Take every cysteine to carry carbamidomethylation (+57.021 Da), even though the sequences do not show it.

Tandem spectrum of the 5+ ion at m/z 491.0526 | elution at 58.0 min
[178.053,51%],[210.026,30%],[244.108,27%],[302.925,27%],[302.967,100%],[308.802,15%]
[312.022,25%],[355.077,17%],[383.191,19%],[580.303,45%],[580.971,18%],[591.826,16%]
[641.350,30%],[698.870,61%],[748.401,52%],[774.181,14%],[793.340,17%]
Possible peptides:
1. TSPVADAAGWVDVDKETLQHRR (weak)
Neutral mass: 2450.227 Da
Fragment annotation:
383.191  PVAD internal
580.303  y14+++
591.826  y9++
641.350  y10++
698.870  y11++
748.401  y12++

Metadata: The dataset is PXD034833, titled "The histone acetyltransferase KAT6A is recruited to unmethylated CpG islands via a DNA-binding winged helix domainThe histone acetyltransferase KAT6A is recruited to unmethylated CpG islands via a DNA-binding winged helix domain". The sample is from Homo sapiens. Sample conditions: strain: HEK293; material: cells; extract: FLAG immunoprecipitation. The protease used was trypsin. Measured on Q Exactive HF (HCD).